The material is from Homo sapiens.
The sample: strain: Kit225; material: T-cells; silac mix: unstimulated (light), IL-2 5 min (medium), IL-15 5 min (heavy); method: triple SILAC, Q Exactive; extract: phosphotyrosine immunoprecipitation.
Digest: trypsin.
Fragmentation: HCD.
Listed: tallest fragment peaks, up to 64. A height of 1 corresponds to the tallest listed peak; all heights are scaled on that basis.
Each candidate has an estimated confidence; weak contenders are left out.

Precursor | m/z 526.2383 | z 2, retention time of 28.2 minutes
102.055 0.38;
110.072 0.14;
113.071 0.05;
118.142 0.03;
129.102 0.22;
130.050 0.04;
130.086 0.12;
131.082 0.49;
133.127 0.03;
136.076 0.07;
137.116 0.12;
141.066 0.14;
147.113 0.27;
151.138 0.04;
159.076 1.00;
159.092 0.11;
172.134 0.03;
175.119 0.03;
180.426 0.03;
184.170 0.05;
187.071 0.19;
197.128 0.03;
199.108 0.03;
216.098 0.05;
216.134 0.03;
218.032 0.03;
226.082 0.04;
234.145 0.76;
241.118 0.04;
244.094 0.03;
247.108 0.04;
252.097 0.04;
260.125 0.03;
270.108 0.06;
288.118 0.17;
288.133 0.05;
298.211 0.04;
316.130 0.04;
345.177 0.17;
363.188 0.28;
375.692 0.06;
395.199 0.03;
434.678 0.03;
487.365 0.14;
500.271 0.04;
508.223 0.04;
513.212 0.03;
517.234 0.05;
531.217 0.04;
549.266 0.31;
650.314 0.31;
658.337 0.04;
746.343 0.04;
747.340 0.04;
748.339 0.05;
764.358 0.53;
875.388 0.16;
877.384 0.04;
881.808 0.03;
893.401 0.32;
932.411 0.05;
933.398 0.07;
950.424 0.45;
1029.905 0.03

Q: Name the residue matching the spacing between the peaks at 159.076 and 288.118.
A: The interval measures 129.042 and matches glutamine (Q) with deamidation, residue mass 129.043.

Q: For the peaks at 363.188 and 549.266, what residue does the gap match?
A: They sit 186.078 apart, and that matches tryptophan (W) (residue mass 186.079).

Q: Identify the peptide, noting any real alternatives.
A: TGQ(+0.98)NTWESK (0.99)

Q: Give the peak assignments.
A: immonium E (102.06) | y1-H2O (129.10) | y1-NH3 (130.09) | a2 (131.08) | b2-H2O (141.07) | y1 (147.11) | b2 (159.08) | immonium W (159.09) | int(GQ(+0.98)) (187.07) | int(NT) (216.10) | y2-H2O (216.13) | y2 (234.15) | int(Q(+0.98)N) (244.09) | a3 (260.13) | b3-H2O (270.11) | b3 (288.12) | int(TW) (288.13) | int(WE) (316.13) | y3-H2O (345.18) | y3 (363.19) | prec-H2O++ (517.23) | int(Q(+0.98)NTW) (531.22) | y4 (549.27) | y5 (650.31) | y6-H2O (746.34) | y6 (764.36) | y7-H2O (875.39) | y7 (893.40) | y8-H2O (932.41) | y8-NH3 (933.40) | y8 (950.42)

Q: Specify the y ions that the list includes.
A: y1, y2, y3, y4, y5, y6, y7 and y8.

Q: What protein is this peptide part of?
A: Protein-L-isoaspartate O-methyltransferase domain-containing protein 1 (PCMTD1, Q96MG8), residues 201 to 209.